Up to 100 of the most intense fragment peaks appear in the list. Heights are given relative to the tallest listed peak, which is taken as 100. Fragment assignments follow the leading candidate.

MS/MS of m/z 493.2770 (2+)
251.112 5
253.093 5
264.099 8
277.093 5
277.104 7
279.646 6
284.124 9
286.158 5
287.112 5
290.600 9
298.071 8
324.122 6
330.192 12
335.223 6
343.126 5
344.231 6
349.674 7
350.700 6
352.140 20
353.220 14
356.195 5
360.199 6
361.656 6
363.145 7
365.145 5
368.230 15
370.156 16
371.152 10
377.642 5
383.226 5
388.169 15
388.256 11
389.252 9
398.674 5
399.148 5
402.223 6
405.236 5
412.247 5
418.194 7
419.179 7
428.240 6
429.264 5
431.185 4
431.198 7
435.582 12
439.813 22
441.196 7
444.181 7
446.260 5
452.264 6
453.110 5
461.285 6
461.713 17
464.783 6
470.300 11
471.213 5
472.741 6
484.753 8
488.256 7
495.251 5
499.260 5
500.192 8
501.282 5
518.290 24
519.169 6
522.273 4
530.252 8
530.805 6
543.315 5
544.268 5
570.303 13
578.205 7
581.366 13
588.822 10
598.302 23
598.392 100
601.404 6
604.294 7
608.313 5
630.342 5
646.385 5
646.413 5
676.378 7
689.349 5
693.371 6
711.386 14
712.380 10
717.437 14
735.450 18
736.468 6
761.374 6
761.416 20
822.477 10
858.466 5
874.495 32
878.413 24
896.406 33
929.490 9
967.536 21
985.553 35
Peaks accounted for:
388.256	y3
598.392	y5
735.450	y6
368.230	y6^2
822.477	y7
388.169	b3
598.302	b5
711.386	b6
356.195	b6^2
581.366	y5-NH3
370.156	b3-H2O
693.371	b6-H2O
570.303	a5
985.553	prec
461.285	int HPLL
Sequence: YSHPLLQK, very strong, 99%
Calculated mass: 984.5393 Da | Precursor mass error: +0.2 ppm | Explained intensity: 30% | Backbone bonds with an ion: 5 of 7 | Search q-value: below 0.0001 | Source protein: Small ribosomal subunit protein uS17 (rpsQ, Q57CR7) | Position in protein: 27-34 | Protein's organism: Brucella abortus

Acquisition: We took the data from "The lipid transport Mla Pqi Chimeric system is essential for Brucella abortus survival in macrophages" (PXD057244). Origin (species): Brucella abortus. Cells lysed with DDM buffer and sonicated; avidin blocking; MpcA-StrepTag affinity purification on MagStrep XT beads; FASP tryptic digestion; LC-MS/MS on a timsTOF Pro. The sample: material: cell lysate; extract: Strep-tag affinity pull-down of MpcA (MagStrep XT beads). Protease for the digest: trypsin. Spectrometer: timsTOF Pro.